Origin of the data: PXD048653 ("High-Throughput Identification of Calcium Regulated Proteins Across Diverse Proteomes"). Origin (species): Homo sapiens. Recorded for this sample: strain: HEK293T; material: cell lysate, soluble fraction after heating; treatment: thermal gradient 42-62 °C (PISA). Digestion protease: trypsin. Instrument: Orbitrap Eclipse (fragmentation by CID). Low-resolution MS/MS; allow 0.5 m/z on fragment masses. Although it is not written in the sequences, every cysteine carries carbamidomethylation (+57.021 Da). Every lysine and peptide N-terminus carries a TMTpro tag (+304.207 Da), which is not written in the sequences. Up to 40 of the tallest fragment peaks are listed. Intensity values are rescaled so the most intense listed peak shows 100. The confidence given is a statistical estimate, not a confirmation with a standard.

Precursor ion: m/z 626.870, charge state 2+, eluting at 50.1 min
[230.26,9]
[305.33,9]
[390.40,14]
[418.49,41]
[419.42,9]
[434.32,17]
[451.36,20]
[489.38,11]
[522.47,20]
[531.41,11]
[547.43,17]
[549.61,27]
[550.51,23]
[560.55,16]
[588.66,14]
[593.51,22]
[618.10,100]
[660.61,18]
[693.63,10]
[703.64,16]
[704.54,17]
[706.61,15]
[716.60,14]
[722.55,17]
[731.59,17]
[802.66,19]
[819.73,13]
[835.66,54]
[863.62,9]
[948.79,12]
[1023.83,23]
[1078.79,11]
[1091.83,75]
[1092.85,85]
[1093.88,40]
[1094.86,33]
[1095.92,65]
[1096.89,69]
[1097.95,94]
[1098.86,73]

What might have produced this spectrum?
1. LAVQFTNR (secure)

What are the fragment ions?
390.40	a1 or y3
418.49	b1 or y7²⁺
489.38	b2
560.55	a3
618.10	precursor-H2O²⁺
716.60	b4
835.66	y7
863.62	b5
1078.79	b7

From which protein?
FAST kinase domain-containing protein 5, mitochondrial (FASTKD5, Q7L8L6), residues 697 to 704.

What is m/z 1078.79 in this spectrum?
Identity of m/z 1078.79: b7 - the first 7 residues (LAVQFTN), charge 1+.